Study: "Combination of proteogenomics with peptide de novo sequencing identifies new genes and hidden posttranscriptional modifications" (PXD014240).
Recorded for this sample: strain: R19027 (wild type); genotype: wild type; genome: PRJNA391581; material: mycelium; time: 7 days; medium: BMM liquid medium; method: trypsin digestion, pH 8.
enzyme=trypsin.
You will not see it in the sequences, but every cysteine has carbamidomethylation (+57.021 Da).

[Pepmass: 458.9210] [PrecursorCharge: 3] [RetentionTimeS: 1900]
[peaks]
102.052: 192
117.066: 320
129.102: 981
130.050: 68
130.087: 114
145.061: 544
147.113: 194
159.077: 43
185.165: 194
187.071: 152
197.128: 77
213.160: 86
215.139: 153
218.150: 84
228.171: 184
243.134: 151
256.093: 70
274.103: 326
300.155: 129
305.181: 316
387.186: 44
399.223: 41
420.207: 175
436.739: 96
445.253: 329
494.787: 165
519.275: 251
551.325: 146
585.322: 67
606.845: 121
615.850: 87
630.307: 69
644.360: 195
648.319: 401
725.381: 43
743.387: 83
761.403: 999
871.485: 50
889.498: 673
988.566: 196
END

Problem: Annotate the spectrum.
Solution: {"y1": 147.113, "y2": 218.150, "y3": 305.181, "y4": 420.207, "y5": 519.275, "y6": 648.319, "y7": 761.403, "y8": 889.498, "y8^2": 445.253, "y9": 988.566, "y9^2": 494.787, "y10^2": 551.325, "y11^2": 615.850, "y12^2": 644.360, "b2": 145.061, "b3": 274.103, "b4": 387.186, "y1-18": 129.102, "y1-17": 130.087, "y6-18": 630.307, "y7-18": 743.387, "y8-18": 871.485, "y8-17^2": 436.739, "y11-18^2": 606.845, "b3-18": 256.093, "a2": 117.066, "internal SA": 159.077, "internal IV-28": 185.165, "internal GE": 187.071, "internal IV": 213.160, "internal EI-28": 215.139, "internal VK": 228.171, "internal EI": 243.134, "internal GEI": 300.155, "internal GEIV": 399.223}

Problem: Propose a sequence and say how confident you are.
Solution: SGEIVKLEVDSAK
Assignment confidence: 99%
Also possible: nothing close

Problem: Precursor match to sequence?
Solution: The m/z calculates to 458.9207, so the error is +0.7 ppm.

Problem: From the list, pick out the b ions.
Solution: b2, b3 and b4.

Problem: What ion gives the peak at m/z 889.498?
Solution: Identity of m/z 889.498: y8 - the last 8 residues (KLEVDSAK), charge 1+.

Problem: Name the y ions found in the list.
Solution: y1, y2, y3, y4, y5, y6, y7, y8, y9, y10, y11 and y12.